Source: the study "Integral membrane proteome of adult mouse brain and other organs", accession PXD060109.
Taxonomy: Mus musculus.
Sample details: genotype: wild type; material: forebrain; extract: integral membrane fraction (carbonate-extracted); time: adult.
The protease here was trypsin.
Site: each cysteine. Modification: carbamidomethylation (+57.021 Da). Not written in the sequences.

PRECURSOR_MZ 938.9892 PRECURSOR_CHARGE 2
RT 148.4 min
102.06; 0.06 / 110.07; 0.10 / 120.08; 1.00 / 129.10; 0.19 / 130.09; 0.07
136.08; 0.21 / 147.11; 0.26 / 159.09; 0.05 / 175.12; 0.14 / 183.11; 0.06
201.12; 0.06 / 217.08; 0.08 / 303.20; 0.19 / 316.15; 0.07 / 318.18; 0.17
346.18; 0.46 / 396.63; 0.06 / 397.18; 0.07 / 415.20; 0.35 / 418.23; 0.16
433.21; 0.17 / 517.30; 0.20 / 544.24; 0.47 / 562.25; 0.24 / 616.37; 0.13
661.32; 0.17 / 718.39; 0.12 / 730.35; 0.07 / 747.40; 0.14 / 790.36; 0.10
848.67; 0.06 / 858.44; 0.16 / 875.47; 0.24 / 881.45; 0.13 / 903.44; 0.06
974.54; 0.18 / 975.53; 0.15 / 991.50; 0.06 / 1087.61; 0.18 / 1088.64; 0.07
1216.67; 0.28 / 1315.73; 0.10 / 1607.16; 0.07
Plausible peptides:
- [Formyl]-LGFSEVELVQMVVDGVK, probability 0.85
- something unlisted, probability 0.15
Mods: formylation on the N-terminus
Formula: C84H137N19O27S
Theoretical neutral mass: 1875.9652 Da
Precursor mass error: -0.7 ppm
Matched intensity: 79%
Protein match: Creatine kinase B-type (Ckb, Q04447)
Residues: 342-358
Taxon: Mus musculus
Neutral mass: 1875.964 Da
Order not fixed by the main ion series: L1-F3, G15-V16
What each peak is: 147.11 y1, 303.20 y3, 418.23 y4, 517.30 y5, 616.37 y6, 747.40 y7, 875.47 y8, 974.54 y9, 1087.61 y10, 1216.67 y11, 1315.73 y12, 346.18 b3, 433.21 b4, 562.25 b5, 661.32 b6, 790.36 b7, 903.44 b8, 129.10 y1-H2O, 130.09 y1-NH3, 858.44 y8-NH3, 415.20 b4-H2O, 544.24 b5-H2O, 318.18 a3, 217.08 internal SE, 102.06 imm E, 120.08 imm F